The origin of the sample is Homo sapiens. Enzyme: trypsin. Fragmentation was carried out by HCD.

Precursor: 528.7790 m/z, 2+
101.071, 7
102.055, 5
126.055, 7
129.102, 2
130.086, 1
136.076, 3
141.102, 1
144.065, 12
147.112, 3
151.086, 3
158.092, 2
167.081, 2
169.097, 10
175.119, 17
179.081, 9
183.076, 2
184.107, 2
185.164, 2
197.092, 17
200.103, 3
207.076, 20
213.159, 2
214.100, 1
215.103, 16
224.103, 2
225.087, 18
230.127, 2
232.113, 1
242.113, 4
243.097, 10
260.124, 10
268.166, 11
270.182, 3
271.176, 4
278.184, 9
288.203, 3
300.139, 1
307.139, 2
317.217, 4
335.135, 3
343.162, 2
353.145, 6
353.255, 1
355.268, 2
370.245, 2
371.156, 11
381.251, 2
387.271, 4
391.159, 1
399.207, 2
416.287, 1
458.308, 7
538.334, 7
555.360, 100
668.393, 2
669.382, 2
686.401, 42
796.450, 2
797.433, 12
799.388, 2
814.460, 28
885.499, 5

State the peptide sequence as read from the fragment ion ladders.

At charge 2+, a precursor m/z of 528.7790 gives a neutral mass of 1055.543 Da.

y series, reading in from the C-terminus, initial value water plus a proton (19.018):
y1 175.119: +156.101 = R
y2 288.203: +113.084 = L/I
y3 387.271: +99.068 = V
y4 458.308: +71.037 = A
y5 555.360: +97.052 = P
y6 686.401: +131.041 = M
y7 814.460: +128.059 = Q
y8 885.499: +71.039 = A
Beyond the last y ion, up to the whole peptide (MH+): 171.05 = tentatively G + N, order unknown

b ions: N-terminus first, starting mass one proton (1.007):
b2 243.097: +242.090 = tentatively N + Q, order unknown
b3 371.156: +128.059 = Q

What the steps support is <171.05>AQMPAVLR; they leave the rest open. Read L as L or I.

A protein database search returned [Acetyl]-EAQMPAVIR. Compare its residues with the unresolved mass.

The gap of 171.05 is [Acetyl]-E, calculated 171.053.
Peptide mass: 1055.543 Da (calculated).

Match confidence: 99%
What each peak is: {"101.071": "Q immonium", "102.055": "E immonium", "141.102": "int. PA-28", "144.065": "a1", "158.092": "y1-17", "169.097": "int. PA", "175.119": "y1", "185.164": "int. VI-28", "200.103": "int. AQ", "213.159": "int. VI", "215.103": "a2", "225.087": "b2-18", "243.097": "b2", "268.166": "int. PAV", "271.176": "y2-17", "278.184": "y5(2+)", "288.203": "y2", "300.139": "int. MPA", "343.162": "a3", "353.145": "b3-18", "370.245": "y3-17", "371.156": "b3", "381.251": "int. PAVI", "387.271": "y3", "399.207": "int. MPAV", "458.308": "y4", "538.334": "y5-17", "555.360": "y5", "686.401": "y6", "797.433": "y7-17", "814.460": "y7", "885.499": "y8"}